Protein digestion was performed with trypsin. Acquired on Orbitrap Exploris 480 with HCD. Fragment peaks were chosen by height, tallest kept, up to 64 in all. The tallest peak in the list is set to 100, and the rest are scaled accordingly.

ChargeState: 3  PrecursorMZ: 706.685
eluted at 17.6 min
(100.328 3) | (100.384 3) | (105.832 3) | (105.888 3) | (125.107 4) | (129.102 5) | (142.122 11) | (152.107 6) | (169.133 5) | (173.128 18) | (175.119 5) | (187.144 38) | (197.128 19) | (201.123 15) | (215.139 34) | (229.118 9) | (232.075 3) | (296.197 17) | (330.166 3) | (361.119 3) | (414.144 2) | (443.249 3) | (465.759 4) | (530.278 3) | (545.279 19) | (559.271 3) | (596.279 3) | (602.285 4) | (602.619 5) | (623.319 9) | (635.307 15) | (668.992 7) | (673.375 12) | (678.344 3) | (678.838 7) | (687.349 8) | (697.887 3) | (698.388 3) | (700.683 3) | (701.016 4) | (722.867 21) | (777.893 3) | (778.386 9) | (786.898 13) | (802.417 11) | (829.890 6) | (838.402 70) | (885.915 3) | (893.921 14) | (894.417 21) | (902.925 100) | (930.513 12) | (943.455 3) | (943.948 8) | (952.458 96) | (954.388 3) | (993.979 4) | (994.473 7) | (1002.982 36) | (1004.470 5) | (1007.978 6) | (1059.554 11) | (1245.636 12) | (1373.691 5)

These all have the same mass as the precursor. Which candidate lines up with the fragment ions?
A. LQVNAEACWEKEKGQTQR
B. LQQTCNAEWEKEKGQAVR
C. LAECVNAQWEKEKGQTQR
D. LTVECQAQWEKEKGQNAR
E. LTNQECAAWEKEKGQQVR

The answer is D, LTVECQAQWEKEKGQNAR. Tally of matched b and y ions: 2 for A, 2 for B, 3 for C, 20 for D and 4 for E.

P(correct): 99%
Assignments: int. TV-CO 173.128 | y1 175.119 | a2 187.144 | b2-H2O 197.128 | int. TV 201.123 | b2 215.139 | int. VE 229.118 | int. CQ 232.075 | b3-H2O 296.197 | int. TVE 330.166 | int. ECQ 361.119 | b4 443.249 | y8++ 465.759 | y9++ 530.278 | y5 545.279 | y15+++ 602.285 | y15+++ 13C 602.619 | y10++ 623.319 | y16+++ 635.307 | y17+++ 668.992 | y6 673.375 | y11-H2O++ 678.344 | y11-NH3++ 678.838 | y11++ 687.349 | prec-H2O+++ 700.683 | prec-NH3+++ 701.016 | y12++ 722.867 | y13-H2O++ 777.893 | b13-H2O++ 778.386 | y13++ 786.898 | y7 802.417 | y14-NH3++ 829.890 | y14++ 838.402 | y15-H2O++ 893.921 | y15-NH3++ 894.417 | y15++ 902.925 | y8 930.513 | y16-H2O++ 943.455 | y16-NH3++ 943.948 | y16++ 952.458 | y17-H2O++ 993.979 | y17-NH3++ 994.473 | y17++ 1002.982 | y9 1059.554 | y10 1245.636 | y11 1373.691